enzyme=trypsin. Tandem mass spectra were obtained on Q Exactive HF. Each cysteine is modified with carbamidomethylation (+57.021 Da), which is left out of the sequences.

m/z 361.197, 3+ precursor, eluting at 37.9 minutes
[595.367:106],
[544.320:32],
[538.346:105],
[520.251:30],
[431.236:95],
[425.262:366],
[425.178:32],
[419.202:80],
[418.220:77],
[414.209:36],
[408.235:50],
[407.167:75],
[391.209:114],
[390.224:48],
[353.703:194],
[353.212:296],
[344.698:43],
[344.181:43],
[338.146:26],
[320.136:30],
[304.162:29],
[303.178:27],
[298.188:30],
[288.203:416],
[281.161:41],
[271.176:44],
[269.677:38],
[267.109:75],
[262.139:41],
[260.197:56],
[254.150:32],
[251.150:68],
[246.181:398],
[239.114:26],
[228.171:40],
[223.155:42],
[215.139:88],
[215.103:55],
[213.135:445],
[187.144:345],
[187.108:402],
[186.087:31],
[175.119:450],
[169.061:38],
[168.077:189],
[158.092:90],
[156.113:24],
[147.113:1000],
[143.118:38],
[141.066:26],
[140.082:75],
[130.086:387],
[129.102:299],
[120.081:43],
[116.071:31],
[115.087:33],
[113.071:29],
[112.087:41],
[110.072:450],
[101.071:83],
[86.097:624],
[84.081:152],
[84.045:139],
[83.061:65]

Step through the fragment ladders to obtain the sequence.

Precursor m/z = 361.197, charge = 3+, neutral mass = 1080.569 Da.

y fragments, read from the C-terminus, starting with one water and one proton (19.018):
y1 175.119: +156.101 = R
y2 303.178: +128.059 = Q
y3 431.236: +128.058 = Q
y4 544.320: +113.084 = L/I
From the last y ion up to MH+: 537.26 = an unread stretch

Series: b; read from: N-terminus; start: a proton (1.007):
b2 267.109: +266.102 = perhaps E + H (order unknown)
b3 338.146: +71.037 = A
b4 425.178: +87.032 = S

Given the precursor mass, the b ion at 425.178 and the y ion at 544.320 break bonds that are 113.09 apart: L/I

What the steps support is (266.102 Da)ASLLQQR; they leave the rest open. Each L may be isoleucine.

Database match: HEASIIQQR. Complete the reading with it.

- HE: calculated 266.102, observed 266.102
Peptide mass: 1080.568 Da (calculated).

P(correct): 0.99
Peak labels: y1 175.119; y2 303.178; y3 431.236; y4 544.320; b2 267.109; b3 338.146; b4 425.178; y1-NH3 158.092; y3-NH3 414.209; b3-H2O 320.136; b4-H2O 407.167; b5-H2O 520.251; a2 239.114; imm. E-H2O 84.045; imm. L/I 86.097; imm. Q 101.071; imm. H 110.072; imm. R-NH3 112.087